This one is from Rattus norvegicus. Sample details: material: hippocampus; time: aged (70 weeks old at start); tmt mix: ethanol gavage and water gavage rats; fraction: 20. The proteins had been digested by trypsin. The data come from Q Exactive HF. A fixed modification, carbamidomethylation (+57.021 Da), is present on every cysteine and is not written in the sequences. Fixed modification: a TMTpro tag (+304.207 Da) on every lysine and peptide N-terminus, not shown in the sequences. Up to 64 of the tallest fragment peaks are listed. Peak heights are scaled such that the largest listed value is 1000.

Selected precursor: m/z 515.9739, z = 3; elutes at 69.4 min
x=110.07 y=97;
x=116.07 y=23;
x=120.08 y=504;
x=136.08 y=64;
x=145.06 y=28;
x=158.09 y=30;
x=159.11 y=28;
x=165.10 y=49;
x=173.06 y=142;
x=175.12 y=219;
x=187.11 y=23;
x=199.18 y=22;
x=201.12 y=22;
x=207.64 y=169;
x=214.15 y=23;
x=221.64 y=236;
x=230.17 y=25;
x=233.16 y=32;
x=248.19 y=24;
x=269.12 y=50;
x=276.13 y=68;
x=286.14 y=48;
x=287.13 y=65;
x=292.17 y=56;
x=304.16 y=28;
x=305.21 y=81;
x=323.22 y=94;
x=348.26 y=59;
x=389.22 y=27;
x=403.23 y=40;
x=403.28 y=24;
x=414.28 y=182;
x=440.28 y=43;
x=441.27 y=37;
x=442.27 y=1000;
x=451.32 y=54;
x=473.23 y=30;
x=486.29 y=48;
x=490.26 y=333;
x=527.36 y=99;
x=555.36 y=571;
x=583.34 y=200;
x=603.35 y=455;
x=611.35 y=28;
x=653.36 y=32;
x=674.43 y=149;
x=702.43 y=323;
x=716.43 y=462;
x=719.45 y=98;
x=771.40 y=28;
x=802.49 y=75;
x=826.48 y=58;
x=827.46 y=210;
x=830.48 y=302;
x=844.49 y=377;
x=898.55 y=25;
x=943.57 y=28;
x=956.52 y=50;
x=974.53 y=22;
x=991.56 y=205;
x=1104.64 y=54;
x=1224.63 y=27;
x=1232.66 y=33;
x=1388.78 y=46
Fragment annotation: 175.12 y1, 304.16 y2, 403.23 y3, 490.26 y4, 603.35 y5, 716.43 y6, 844.49 y7, 991.56 y8, 1104.64 y9, 442.27 b1, 221.64 b1^2, 555.36 b2, 702.43 b3, 830.48 b4, 943.57 b5, 158.09 y1-17, 287.13 y2-17, 473.23 y4-17, 826.48 y7-18, 827.46 y7-17, 974.53 y8-17, 414.28 a1, 527.36 a2, 674.43 a3, 802.49 a4, 159.11 int(SV-28), 187.11 int(SV), 201.12 int(LS), 276.13 int(FQ), 389.22 int(LFQ), 110.07 immonium H, 120.08 immonium F, 305.21 cleaved tag
Putative IDs:
- HLFQLLSVER [99%]
Intensity explained: 79%
Backbone bonds with an ion: 9 of 9
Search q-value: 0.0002
Species: Rattus norvegicus
Precursor neutral mass: 1544.900 Da